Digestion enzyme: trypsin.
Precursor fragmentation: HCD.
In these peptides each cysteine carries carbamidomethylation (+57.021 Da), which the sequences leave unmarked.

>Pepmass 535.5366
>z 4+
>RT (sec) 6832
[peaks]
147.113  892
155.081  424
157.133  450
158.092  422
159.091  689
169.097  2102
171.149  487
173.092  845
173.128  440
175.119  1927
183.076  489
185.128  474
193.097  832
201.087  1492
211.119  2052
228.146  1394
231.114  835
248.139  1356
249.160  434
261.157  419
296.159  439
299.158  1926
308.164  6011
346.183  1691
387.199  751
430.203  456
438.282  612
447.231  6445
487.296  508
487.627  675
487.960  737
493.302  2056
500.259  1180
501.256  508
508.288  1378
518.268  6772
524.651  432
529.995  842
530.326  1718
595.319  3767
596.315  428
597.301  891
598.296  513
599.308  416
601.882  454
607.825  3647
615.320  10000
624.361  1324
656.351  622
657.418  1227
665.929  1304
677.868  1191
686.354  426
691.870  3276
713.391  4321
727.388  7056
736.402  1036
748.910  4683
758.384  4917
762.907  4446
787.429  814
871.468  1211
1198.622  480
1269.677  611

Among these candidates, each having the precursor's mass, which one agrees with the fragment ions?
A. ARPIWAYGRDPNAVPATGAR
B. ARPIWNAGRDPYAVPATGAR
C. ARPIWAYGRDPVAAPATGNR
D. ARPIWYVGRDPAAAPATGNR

The answer is ARPIWYVGRDPAAAPATGNR, option D. b and y ions matched to peaks: 5 for A, 5 for B, 14 for C and 17 for D.

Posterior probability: 0.99
Assigned peaks:
y6 615.320
b13^2+ 727.388
y5 518.268
y4 447.231
y6^2+ 308.164
y15^2+ 758.384
b14^2+ 762.907
b10^2+ 607.825
b12^2+ 691.870
int(PA) 169.097
b2-NH3 211.119
y1 175.119
y6-H2O^2+ 299.158
y3 346.183
b2 228.146
b5 624.361
y5-H2O 500.259
int(AT) 173.092
b6 787.429
imm(W) 159.091
b11^2+ 656.351
b4 438.282
y6-NH3 598.296
y4-NH3 430.203
y7 686.354
int(AT-H2O) 155.081
y1-NH3 158.092
b10-NH3^2+ 599.308